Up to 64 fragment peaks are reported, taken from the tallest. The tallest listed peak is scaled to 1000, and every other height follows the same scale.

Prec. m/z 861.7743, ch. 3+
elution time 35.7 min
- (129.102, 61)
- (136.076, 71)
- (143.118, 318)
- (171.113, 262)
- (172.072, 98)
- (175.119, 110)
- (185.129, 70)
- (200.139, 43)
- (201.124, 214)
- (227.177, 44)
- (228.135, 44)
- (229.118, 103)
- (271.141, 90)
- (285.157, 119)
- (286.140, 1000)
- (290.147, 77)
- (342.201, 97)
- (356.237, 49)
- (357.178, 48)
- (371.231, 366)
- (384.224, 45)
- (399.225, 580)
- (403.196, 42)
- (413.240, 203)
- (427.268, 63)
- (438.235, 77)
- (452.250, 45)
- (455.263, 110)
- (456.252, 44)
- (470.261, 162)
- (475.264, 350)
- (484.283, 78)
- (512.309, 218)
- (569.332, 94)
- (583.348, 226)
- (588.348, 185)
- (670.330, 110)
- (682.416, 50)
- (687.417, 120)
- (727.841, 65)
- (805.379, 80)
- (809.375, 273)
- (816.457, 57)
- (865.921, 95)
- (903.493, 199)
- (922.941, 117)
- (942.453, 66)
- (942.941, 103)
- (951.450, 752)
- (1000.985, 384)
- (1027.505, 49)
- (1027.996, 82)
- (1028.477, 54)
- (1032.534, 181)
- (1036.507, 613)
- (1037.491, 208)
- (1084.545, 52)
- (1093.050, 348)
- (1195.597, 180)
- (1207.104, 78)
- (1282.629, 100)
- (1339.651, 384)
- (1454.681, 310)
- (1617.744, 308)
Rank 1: AVDIIAVGNIYDGSYESEVIGKDR
Probability correct: 99%
Modified residues: none
Precursor mass error: +5.7 ppm
Cleavages seen: 21 of 23
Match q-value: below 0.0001
Source protein: Transcriptional regulator, LysR Family Member (MMP1712, Q6LWJ7)
Protein's organism: Methanococcus maripaludis
Measured neutral mass: 2582.301 Da
Stretches of unproven order: A1-V2, G21-K22
Fragment assignments:
ion	m/z
Imm-Y	136.076
a2	143.118
b2	171.113
internal GN	172.072
y1	175.119
internal IA	185.129
internal NI-28	200.139
internal DI-28	201.124
internal II	227.177
internal NI	228.135
internal DI	229.118
internal VGN	271.141
internal GNI	285.157
b3	286.140
y2	290.147
internal DII	342.201
a4	371.231
internal VGNI	384.224
b4	399.225
internal DIIA	413.240
y8(2+)	452.250
y4	475.264
b5	512.309
b6	583.348
y5	588.348
y12(2+)	670.330
b7	682.416
y6	687.417
y13(2+)	727.841
y14(2+)	809.375
y7	816.457
y15(2+)	865.921
y8	903.493
y16(2+)	922.941
y17-18(2+)	942.453
y17-17(2+)	942.941
y17(2+)	951.450
y18(2+)	1000.985
y19-18(2+)	1027.505
y19-17(2+)	1027.996
y9	1032.534
y19(2+)	1036.507
y20(2+)	1093.050
y10	1195.597
y22(2+)	1207.104
y11	1282.629
y12	1339.651
y13	1454.681
y14	1617.744

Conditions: Organisms in this study: Nitratidesulfovibrio vulgaris str. Hildenborough and Methanococcus maripaludis S2. Experimental condition: treatment: monoculture; material: whole cells; medium: CCMA medium, anaerobic, 37 °C; time: stationary phase. The sample was digested using trypsin. Instrument: Orbitrap Exploris 480, HCD.